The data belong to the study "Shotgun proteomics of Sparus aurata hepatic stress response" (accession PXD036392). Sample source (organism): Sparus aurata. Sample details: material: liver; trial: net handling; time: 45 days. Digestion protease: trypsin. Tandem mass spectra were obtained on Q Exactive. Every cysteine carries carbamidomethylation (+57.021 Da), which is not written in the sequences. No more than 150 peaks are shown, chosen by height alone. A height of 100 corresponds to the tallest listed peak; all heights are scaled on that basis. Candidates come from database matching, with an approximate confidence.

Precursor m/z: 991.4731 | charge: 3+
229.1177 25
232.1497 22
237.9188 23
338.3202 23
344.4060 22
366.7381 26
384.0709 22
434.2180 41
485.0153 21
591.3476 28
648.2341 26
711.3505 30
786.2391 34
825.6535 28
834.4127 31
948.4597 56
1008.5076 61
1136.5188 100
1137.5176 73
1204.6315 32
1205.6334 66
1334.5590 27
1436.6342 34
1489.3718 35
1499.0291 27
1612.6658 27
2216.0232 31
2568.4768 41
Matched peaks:
229.1177 b2
434.2180 y3
834.4127 y7
948.4597 y8
1008.5076 b10
1136.5188 y10
1137.5176 y10 iso1
1436.6342 y12
Possible sequences: {"VEISQGGHLSPAFNVNWGMNEATVVCR": "90%"}
Molecular formula: C128H198N38O40S2
Theoretical neutral mass: 2971.4069 Da
Precursor error: -3.2 ppm
Intensity explained: 42%
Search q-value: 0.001
Neutral mass: 2971.397 Da
Residues whose order the peaks leave open: V1-E2, I3-S10, P11-V15, N16-W17, G18-M19, E21-V24, V25-R27